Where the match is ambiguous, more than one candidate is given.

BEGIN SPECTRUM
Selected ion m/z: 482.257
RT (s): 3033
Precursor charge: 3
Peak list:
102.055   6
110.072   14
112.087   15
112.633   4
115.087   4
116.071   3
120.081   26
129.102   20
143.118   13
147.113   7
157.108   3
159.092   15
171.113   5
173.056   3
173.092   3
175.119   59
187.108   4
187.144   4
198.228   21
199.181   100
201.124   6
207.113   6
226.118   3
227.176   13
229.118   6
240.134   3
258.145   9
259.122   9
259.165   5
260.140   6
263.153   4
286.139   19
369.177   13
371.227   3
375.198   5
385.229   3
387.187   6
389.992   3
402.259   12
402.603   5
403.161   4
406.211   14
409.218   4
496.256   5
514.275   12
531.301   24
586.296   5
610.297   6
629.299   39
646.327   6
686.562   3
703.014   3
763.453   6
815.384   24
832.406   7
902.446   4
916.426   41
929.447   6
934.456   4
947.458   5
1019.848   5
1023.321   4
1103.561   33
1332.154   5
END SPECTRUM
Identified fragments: {"y(1)": 175.119, "y(3)": 402.259, "y(4)": 531.301, "y(5)": 646.327, "y(6)": 832.406, "y(9)": 1103.561, "b(2)": 227.176, "y(1)-H2O": 157.108, "y(3)-NH3": 385.229, "y(4)-NH3": 514.275, "y(5)-NH3": 629.299, "y(6)-NH3": 815.384, "y(7)-NH3": 916.426, "a(2)": 199.181, "int. GL-CO": 143.118, "int. GL": 171.113, "int. DG": 173.056, "int. LD-CO": 201.124, "int. LD": 229.118, "int. LDG": 286.139, "int. DGLT": 387.187, "int. TWD": 403.161, "imm. E": 102.055, "imm. R-NH3": 112.087, "imm. W": 159.092}
Potential peptides:
- LLDGLTWDEARR	99%
Share of listed intensity explained: 64% | Bonds covered: 7 of 11 | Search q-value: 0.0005 | Measured neutral mass: 1443.749 Da | Residues the ladder does not order: G4-T6, A10-R11

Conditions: This sample is of Schistosoma mansoni origin. Sample details: material: esophageal fragment; time: adult, 45 days after mouse infection. The digestion used trypsin.